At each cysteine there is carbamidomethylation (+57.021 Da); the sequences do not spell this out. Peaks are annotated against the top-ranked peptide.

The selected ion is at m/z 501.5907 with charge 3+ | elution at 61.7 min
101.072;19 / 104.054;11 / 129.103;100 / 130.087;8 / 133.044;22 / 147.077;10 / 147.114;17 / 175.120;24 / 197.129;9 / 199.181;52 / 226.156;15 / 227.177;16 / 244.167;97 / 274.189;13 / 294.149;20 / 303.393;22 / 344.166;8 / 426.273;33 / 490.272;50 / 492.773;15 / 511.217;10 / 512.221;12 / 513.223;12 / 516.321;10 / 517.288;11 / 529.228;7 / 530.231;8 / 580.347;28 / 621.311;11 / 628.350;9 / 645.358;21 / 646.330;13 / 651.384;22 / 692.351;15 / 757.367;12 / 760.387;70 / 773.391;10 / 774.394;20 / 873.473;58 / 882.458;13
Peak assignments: 147.114: y1 | 294.149: y2 | 490.272: y4 | 621.311: y5 | 692.351: y6 | 580.347: b6 | 651.384: b7 | 882.458: b9 | 129.103: y1-H2O | 130.087: y1-NH3 | 426.273: y4-CH4SO | 628.350: y6-CH4SO | 344.166: internal-PVM(+15.99) | 104.054: Imm-M | 133.044: Imm-C(cam)
Rank 1: SPKPVAACAMPVM(+15.99)K
Conf.: 99%
Other contenders: none in contention
Mods: oxidation on M13
Molecular formula: C64H111N17O18S3
Theoretical neutral mass: 1501.7455 Da
Error: +3.2 ppm
Intensity explained: 40%
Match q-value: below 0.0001
Observed mass: 1501.750 Da
Residues the ladder does not order: S1-A6, P11-V12

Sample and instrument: The sample derives from Drosophila melanogaster. For digestion, trypsin was used. Tandem mass spectra were obtained by HCD.